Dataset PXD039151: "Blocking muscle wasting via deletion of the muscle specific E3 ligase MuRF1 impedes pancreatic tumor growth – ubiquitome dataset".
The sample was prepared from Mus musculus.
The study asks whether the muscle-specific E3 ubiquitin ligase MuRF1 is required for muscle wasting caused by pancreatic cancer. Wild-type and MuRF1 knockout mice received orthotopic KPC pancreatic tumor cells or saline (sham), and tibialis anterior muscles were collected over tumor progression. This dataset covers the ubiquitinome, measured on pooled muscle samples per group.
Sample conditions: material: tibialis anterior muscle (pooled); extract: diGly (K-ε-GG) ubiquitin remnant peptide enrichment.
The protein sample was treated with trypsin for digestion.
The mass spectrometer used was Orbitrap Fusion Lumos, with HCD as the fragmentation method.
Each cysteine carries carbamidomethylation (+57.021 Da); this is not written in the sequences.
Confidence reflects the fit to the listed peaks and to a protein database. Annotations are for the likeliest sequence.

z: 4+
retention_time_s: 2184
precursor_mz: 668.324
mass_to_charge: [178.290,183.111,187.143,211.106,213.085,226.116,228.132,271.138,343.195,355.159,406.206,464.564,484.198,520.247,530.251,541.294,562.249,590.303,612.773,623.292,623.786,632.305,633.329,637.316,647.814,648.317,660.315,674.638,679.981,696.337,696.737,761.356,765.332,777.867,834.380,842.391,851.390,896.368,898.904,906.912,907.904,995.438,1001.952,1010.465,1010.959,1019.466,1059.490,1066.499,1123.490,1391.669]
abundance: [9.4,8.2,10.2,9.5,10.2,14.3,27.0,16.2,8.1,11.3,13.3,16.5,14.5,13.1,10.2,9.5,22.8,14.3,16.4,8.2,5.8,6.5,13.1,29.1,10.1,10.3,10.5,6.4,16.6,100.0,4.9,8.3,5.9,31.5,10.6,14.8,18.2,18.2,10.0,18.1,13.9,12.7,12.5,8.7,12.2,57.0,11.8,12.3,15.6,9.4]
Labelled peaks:
696.337	y12^2
1019.466	y17^2
777.867	y13^2
228.132	b2
851.390	y7
906.912	y15^2
679.981	y17^3
464.564	y12^3
842.391	y14^2
484.198	int(PQEE)
226.116	int(PQ)
590.303	y10^2
406.206	int(YK[GG])
633.329	b4
520.247	int(NYK[GG])
1010.959	y17-NH3^2
355.159	int(PQE)
648.317	y11^2 isotope
213.085	int(PD)
647.814	y11^2
211.106	b2-NH3
541.294	int(PDLSK)
1391.669	y12
1010.465	y17-H2O^2
Candidate: LNYK[GG]PQEEYPDLSKHNNHMAK
Est. probability: 90%
Mods: a diglycine remnant of ubiquitin on K4
Molecular formula: C116H176N34O37S
Monoisotopic mass: 2669.2656 Da
Backbone bonds with an ion: 9 of 20
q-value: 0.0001
Taxon: Mus musculus
Neutral mass: 2669.267 Da
Residues the ladder does not order: L1-N2, Y3-K4, P5-Q6, L12-K14, H15-K21
Likely co-fragmented peptide: LTGAVMHYGNM[Oxidation]K [z=2] - b4 343.195, y6 765.332, y7 896.368, y8 995.438, y10 1123.490